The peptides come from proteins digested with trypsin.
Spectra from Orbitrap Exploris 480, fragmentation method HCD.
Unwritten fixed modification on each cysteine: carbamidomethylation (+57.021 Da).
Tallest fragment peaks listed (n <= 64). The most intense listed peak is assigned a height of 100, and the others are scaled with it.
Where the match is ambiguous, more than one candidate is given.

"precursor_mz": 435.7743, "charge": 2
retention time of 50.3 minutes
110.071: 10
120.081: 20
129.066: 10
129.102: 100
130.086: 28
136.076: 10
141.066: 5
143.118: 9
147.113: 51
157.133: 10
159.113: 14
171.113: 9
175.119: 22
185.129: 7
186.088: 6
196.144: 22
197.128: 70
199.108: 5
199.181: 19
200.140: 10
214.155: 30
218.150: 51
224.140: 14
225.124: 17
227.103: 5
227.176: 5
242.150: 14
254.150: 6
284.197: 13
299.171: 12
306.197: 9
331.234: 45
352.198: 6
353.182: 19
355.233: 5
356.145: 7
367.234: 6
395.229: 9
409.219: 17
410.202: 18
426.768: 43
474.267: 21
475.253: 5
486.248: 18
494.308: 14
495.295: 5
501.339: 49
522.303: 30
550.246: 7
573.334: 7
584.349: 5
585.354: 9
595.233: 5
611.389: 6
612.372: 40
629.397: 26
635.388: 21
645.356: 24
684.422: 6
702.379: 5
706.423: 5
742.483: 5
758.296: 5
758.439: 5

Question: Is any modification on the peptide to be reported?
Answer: No modifications to list.

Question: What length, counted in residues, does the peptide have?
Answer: 8 residues long.

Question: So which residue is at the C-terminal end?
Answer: Lysine, symbol K.

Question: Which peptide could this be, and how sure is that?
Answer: QLQGILAK
Confidence: very strong

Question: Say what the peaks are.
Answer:
- y1-H2O, 129.10
- y1-NH3, 130.09
- int(GI-CO), 143.12
- y1, 147.11
- int(LA-CO), 157.13
- int(GI), 171.11
- int(LA), 185.13
- int(QG), 186.09
- int(IL-CO), 199.18
- y2-H2O, 200.14
- a2, 214.16
- y2, 218.15
- b2-H2O, 224.14
- b2-NH3, 225.12
- int(IL), 227.18
- b2, 242.15
- int(GIL), 284.20
- int(LQG), 299.17
- y3, 331.23
- b3-H2O, 352.20
- b3-NH3, 353.18
- int(GILA), 355.23
- b4-H2O, 409.22
- b4-NH3, 410.20
- prec-H2O^2+, 426.77
- y5, 501.34
- b5-H2O, 522.30
- y6-NH3, 612.37
- y6, 629.40
- b6-H2O, 635.39
- b7-H2O, 706.42
- y7, 742.48